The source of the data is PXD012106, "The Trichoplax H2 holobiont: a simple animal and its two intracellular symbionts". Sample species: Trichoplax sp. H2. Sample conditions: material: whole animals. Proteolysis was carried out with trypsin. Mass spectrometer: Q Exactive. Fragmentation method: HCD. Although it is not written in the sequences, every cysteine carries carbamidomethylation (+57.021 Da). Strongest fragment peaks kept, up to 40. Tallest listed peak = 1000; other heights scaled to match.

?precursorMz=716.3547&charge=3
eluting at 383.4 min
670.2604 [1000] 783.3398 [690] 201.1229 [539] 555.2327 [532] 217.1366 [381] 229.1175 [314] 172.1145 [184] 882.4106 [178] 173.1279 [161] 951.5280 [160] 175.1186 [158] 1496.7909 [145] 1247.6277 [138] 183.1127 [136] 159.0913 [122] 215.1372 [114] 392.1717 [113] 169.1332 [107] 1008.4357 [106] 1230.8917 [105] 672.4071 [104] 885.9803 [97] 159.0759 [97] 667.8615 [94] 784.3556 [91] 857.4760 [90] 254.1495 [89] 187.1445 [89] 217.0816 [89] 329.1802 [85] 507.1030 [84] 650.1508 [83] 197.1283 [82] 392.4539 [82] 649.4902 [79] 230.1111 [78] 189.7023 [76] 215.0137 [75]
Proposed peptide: LDVDGLHTLETAVIDYCGR, 90%
Modifications: only the fixed ones
Calculated mass: 2146.0365 Da
Mass error: +2.7 ppm
Share of listed intensity explained: 57%
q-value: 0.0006
Source protein: Clu domain-containing protein (TRIADDRAFT_28748, B3S4I9)
Residues the ladder does not order: L1-D2, V3-A12, C17-G18
Peak identities: 175.1186 = y1, 187.1445 = internal-TL-28, 197.1283 = internal-TL-18, 201.1229 = a2, 215.1372 = internal-TL, 229.1175 = b2, 392.1717 = y3, 555.2327 = y4, 670.2604 = y5, 783.3398 = y6, 882.4106 = y7, 1247.6277 = b12-18